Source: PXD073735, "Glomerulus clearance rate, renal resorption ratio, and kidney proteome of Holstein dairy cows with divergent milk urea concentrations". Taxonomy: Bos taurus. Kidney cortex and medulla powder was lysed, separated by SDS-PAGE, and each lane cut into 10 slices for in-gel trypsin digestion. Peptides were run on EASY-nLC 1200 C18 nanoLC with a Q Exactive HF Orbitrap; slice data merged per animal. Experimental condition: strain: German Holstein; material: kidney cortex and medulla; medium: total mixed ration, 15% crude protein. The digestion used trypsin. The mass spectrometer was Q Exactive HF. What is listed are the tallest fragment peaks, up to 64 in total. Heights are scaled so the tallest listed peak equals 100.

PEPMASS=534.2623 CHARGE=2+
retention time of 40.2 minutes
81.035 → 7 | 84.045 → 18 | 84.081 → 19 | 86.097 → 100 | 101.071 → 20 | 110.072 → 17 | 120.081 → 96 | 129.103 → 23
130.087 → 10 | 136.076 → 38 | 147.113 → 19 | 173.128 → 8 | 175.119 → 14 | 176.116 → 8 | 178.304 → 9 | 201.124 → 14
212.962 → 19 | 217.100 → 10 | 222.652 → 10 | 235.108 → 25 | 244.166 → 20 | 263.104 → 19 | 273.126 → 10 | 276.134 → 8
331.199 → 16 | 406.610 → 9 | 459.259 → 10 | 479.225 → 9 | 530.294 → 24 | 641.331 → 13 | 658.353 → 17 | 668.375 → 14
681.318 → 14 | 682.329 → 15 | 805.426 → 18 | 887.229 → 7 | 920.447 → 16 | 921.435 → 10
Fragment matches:
| m/z | ion |
|---|---|
| 147.11 | y1 +K |
| 244.17 | y2 +P |
| 331.20 | y3 +S |
| 459.26 | y4 +Q |
| 530.29 | y5 +A |
| 658.35 | y6 +Q |
| 805.43 | y7 +F |
| 920.45 | y8 +D |
| 263.10 | b2 +FD |
| 129.10 | y1-H2O |
| 130.09 | y1-NH3 |
| 641.33 | y6-NH3 |
| 235.11 | a2 |
| 276.13 | internal FQ |
| 84.05 | immonium Q-NH3 |
| 84.08 | immonium K-NH3 |
| 101.07 | immonium Q |
| 120.08 | immonium F |
Peptide matches:
- FDFQAQSPK | 0.99
Mods: none; Matched intensity: 53%; Protein's organism: Bos taurus; Precursor neutral mass: 1066.510 Da